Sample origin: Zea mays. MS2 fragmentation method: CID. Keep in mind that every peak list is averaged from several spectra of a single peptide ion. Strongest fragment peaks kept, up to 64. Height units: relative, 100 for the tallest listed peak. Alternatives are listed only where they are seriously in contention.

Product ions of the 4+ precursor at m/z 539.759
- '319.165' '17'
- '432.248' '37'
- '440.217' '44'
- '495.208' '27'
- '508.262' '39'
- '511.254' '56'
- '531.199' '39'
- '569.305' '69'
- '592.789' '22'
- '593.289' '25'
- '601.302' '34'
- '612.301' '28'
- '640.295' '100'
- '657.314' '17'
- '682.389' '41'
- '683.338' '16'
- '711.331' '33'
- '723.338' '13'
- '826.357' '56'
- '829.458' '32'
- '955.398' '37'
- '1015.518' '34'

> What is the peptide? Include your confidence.
* RPADAEADEWGEFLHLSGR (confidence 99%)

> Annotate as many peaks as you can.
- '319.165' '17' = y3
- '432.248' '37' = y4
- '440.217' '44' = b4
- '495.208' '27' = unassigned
- '508.262' '39' = y9^2
- '511.254' '56' = b5
- '531.199' '39' = unassigned
- '569.305' '69' = y5
- '592.789' '22' = y10-NH3^2
- '593.289' '25' = y10-NH3^2 isotope
- '601.302' '34' = y10^2
- '612.301' '28' = a6
- '640.295' '100' = b6
- '657.314' '17' = y11-NH3^2
- '682.389' '41' = y6
- '683.338' '16' = a7
- '711.331' '33' = b7
- '723.338' '13' = y12^2
- '826.357' '56' = b8
- '829.458' '32' = y7
- '955.398' '37' = b9
- '1015.518' '34' = y9

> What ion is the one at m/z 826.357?
m/z 826.357, ion b8, the first 8 residues (RPADAEAD), charge 1+.